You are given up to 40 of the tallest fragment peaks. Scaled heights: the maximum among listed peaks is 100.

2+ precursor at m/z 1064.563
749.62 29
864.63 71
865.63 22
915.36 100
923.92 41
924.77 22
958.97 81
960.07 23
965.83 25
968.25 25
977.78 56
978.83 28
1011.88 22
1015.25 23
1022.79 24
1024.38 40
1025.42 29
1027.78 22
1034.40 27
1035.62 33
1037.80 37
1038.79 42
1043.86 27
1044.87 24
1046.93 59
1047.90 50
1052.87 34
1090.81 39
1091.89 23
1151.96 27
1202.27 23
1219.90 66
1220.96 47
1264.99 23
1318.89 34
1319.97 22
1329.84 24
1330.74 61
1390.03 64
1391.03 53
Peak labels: y8 (749.62), y9 +D (864.63), y10 +I (977.78), y11 +L (1090.81), y12 +E (1219.90), y13 +V (1318.89), y14 +A (1390.03), y18++ (915.36), y19++ +S (958.97), b10 (1038.79), b11 +L (1151.96), b12 +I (1264.99), y9 iso1 (865.63), y10 iso1 (978.83), y11 iso1 (1091.89), y12 iso1 (1220.96), y13 iso1 (1319.97), y14 iso1 (1391.03)
First choice: IVSPNEVAVELIDSGGSQSVK (probable, 90%)
Calculated mass: 2127.1059 Da
Matched intensity: 54%
Backbone bonds with an ion: 9 of 20
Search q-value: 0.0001
From protein: Dihydrolipoyl dehydrogenase (SELMODRAFT_445122, D8SFW3)
Protein positions: 159-179
Neutral mass: 2127.111 Da
Order not fixed by the main ion series: I1-V2, P4-V7, S14-K21

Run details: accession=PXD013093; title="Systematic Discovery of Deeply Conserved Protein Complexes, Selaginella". Sample source (organism): Selaginella moellendorffii. Sample conditions: run type: fraction series; material: green tissue; extract: native protein extract, size exclusion chromatography; fraction: SEC fraction 20. The sample was digested using trypsin. Spectrometer: Orbitrap Fusion Lumos. Fragment masses are of low resolution, good to about 0.5 m/z.